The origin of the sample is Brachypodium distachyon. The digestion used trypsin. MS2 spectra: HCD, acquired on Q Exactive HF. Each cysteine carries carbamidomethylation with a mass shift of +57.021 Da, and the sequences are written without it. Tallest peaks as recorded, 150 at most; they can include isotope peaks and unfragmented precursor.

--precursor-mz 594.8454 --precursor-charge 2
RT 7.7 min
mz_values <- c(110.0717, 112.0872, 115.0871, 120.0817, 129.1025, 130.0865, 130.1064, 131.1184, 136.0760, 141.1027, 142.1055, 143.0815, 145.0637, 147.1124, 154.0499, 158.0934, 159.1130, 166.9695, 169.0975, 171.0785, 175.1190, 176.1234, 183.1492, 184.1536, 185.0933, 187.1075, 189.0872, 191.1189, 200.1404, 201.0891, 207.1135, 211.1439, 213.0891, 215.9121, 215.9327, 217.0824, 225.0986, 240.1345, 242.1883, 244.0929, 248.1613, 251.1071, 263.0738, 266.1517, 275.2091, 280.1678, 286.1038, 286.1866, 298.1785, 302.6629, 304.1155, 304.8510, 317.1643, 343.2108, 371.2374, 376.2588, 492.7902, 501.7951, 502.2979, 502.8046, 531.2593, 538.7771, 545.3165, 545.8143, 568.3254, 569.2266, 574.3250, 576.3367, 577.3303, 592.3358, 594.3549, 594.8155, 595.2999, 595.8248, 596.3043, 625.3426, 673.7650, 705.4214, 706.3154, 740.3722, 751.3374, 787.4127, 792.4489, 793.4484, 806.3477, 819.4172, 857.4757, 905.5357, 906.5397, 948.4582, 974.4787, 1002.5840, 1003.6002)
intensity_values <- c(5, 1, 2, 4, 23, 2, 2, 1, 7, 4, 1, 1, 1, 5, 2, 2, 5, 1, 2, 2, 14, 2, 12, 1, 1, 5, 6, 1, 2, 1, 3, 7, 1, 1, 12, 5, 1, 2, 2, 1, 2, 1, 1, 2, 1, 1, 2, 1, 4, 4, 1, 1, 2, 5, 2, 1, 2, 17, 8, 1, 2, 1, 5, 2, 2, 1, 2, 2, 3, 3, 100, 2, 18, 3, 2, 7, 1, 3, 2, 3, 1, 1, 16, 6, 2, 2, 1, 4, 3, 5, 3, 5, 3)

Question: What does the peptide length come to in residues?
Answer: Length: 11 residues.

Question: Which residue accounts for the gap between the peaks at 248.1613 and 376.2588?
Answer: It works out to 128.0975, which fits lysine (K) (residue mass 128.0950).

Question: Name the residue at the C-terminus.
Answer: Lysine, written K.

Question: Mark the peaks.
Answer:
m/z 129.1025: y1-H2O
m/z 130.0865: y1-NH3
m/z 130.1064: y1-H2O 13C
m/z 147.1124: y1
m/z 159.1130: a2
m/z 169.0975: b2-H2O
m/z 187.1075: b2
m/z 248.1613: y2
m/z 266.1517: b3-H2O
m/z 280.1678: internal SPL-H2O
m/z 298.1785: internal SPL
m/z 376.2588: y3
m/z 492.7902: y9-H2O²⁺
m/z 501.7951: y9²⁺
m/z 502.2979: y9²⁺ 13C
m/z 545.3165: y10²⁺
m/z 545.8143: y10²⁺ 13C
m/z 574.3250: y5-H2O
m/z 592.3358: y5
m/z 705.4214: y6
m/z 792.4489: y7
m/z 793.4484: y7 13C
m/z 905.5357: y8
m/z 906.5397: y8 13C
m/z 1002.5840: y9

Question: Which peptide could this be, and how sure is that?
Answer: VSPLSLSEKTK
Certainty: 0.99

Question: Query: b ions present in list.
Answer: b2.